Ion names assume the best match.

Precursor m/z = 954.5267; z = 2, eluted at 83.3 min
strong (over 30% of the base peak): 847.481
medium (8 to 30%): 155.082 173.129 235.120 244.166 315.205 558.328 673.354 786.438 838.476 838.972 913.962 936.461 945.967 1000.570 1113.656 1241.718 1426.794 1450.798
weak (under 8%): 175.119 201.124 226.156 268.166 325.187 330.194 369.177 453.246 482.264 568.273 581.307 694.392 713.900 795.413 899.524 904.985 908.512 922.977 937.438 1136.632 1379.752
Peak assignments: {"y2": 244.166, "y3": 315.205, "y5": 558.328, "y6": 673.354, "y7": 786.438, "y8": 899.524, "y9": 1000.570, "y10": 1113.656, "y11": 1241.718, "y13": 1426.794, "y13++": 713.900, "y16++": 847.481, "y17++": 904.985, "b4": 369.177, "b5": 482.264, "y2-H2O": 226.156, "y16-H2O++": 838.476, "y16-NH3++": 838.972, "int PG": 155.082, "int PGL": 268.166, "int PGLG": 325.187, "int PGLGQ": 453.246, "int PGLGQQ": 581.307}
Candidates, best first:
#1 VDPGLGQQLTIIDKDAPK (0.99)
Mods: none | Elemental formula: C84H142N22O28 | Precursor mass error: +1.3 ppm | Matched intensity: 72% | Cleavages seen: 13 of 17 | Measured neutral mass: 1907.039 Da | Stretches of unproven order: P3-G4, G6-Q7, K14-D15, P17-K18

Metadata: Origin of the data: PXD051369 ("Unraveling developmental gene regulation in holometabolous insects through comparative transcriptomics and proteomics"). This one is from Bombyx mori. Sample details: material: whole animal; time: pupa, day 3 post-pupation; stage: pupa. Cleavage enzyme: trypsin. Mass spectrometer: Orbitrap Exploris 480. Fragmentation method: HCD.